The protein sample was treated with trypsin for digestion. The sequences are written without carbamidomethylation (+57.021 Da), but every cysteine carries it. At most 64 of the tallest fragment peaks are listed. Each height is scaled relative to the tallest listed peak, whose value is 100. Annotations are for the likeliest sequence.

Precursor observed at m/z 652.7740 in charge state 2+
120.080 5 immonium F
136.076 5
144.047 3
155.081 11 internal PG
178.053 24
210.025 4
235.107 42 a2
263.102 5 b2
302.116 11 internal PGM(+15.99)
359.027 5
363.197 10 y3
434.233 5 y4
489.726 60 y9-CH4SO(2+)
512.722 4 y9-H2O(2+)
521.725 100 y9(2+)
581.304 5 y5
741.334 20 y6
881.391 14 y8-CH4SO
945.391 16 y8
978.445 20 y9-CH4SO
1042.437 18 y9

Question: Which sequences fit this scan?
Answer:
- DFPGM(+15.99)CFASTR [0.99]

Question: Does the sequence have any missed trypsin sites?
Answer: The peptide contains none.

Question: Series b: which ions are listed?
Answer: b2.

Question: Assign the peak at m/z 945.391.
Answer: At m/z 945.391 the ion is y8, which denotes the last 8 residues (GMCFASTR), charge 1+.

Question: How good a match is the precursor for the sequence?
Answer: The expected m/z is 652.7735, making the error +0.7 ppm.